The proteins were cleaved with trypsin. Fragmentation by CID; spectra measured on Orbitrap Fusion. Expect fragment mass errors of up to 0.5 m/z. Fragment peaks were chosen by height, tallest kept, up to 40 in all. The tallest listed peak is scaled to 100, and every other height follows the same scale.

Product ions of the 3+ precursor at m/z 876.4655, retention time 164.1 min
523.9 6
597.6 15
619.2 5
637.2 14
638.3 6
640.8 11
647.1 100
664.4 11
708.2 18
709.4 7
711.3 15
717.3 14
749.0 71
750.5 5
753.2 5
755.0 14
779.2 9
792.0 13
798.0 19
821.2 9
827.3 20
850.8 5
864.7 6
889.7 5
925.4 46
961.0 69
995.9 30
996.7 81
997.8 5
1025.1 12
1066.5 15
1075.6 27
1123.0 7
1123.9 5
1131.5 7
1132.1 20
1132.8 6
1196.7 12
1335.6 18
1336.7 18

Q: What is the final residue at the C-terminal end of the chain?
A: M = methionine.

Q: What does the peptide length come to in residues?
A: Residues: 23.

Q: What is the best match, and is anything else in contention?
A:
  (+229.16)-LLPGVTVHFVPDC(+57.02)LAAAGTIESM (confidence 99%)

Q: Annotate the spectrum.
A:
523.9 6 b8++
597.6 15 b9++
619.2 5 y6-H2O
637.2 14 y6
638.3 6 y6 isotope
640.8 11 none
647.1 100 b10++
664.4 11 none
708.2 18 y7
709.4 7 none
711.3 15 none
717.3 14 none
749.0 71 none
750.5 5 none
753.2 5 b12++
755.0 14 none
779.2 9 y8
792.0 13 none
798.0 19 none
821.2 9 none
827.3 20 none
850.8 5 y16-H2O++
864.7 6 none
889.7 5 b14++
925.4 46 b15++
961.0 69 b16++
995.9 30 b17++
996.7 81 none
997.8 5 none
1025.1 12 none
1066.5 15 none
1075.6 27 b19++
1123.0 7 none
1123.9 5 none
1131.5 7 b20++
1132.1 20 none
1132.8 6 none
1196.7 12 none
1335.6 18 y13
1336.7 18 y13 isotope

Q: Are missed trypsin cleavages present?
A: No site was missed.

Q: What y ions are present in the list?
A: y6, y7, y8 and y13.

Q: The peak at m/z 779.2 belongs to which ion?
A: The peak at m/z 779.2 is y8: the last 8 residues (AAGTIESM), charge 1+.